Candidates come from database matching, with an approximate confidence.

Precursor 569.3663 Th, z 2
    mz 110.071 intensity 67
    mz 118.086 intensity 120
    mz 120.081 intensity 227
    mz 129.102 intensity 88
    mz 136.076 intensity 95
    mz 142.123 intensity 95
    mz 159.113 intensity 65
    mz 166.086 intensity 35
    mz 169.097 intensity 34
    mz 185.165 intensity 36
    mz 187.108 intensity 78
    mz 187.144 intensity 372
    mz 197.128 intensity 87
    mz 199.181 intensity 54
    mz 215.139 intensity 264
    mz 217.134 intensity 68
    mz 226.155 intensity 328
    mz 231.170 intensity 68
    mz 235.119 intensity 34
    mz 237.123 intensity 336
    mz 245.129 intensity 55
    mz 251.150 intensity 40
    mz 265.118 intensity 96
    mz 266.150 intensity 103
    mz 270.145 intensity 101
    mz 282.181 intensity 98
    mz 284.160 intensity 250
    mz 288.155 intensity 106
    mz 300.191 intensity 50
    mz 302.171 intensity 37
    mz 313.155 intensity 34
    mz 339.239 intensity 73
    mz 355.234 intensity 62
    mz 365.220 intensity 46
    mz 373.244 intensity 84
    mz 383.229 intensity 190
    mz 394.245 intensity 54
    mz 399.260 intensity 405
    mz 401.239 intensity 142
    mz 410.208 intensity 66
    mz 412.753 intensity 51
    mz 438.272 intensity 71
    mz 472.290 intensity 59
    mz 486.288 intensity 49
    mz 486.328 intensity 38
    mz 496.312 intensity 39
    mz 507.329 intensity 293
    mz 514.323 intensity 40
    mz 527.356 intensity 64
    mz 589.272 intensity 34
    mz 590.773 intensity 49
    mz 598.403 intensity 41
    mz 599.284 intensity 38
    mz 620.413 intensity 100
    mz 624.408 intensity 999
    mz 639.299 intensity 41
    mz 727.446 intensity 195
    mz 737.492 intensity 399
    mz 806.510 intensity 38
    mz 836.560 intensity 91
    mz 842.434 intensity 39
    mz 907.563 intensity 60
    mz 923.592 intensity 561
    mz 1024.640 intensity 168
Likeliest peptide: ITSVLPKPALV
Confidence: high
Elemental formula: C54H96N12O14 | Theoretical neutral mass: 1136.7169 Da | Error: +1.0 ppm | Intensity explained: 70% | Bonds covered: 9 of 10 | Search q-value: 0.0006 | Protein: Carbamoyl-phosphate synthase [ammonia], mitochondrial (CPS1, P31327) | Residues: 406-416 | Observed mass: 1136.718 Da | Order taken from the database: P8-A9
Peak assignments: 118.086 y1+, 159.113 SV-CO internal, 169.097 PA internal, 187.108 SV internal, 187.144 a2+, 197.128 b2-H2O+, 215.139 b2+, 226.155 PK internal, 231.170 y2+, 270.145 TSV-H2O internal, 282.181 PAL internal, 284.160 b3-H2O+, 288.155 TSV internal, 300.191 SVL internal, 302.171 b3+, 339.239 LPK internal, 373.244 a4+, 383.229 b4-H2O+, 394.245 PKPA internal, 399.260 y4+, 401.239 b4+, 486.328 a5+, 496.312 b5-H2O+, 507.329 PKPAL internal, 514.323 b5+, 527.356 y5+, 624.408 y6+, 737.492 y7+, 836.560 y8+, 907.563 b9+, 923.592 y9+, 1024.640 y10+

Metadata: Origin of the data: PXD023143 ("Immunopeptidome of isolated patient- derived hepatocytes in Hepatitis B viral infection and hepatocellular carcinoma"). The specimen is from Homo sapiens. Experimental condition: extract: HLA-I bound peptides (immunoprecipitation). These are peptides measured without any protease digest. Fragmentation was carried out by HCD, with Orbitrap Fusion Lumos as the instrument.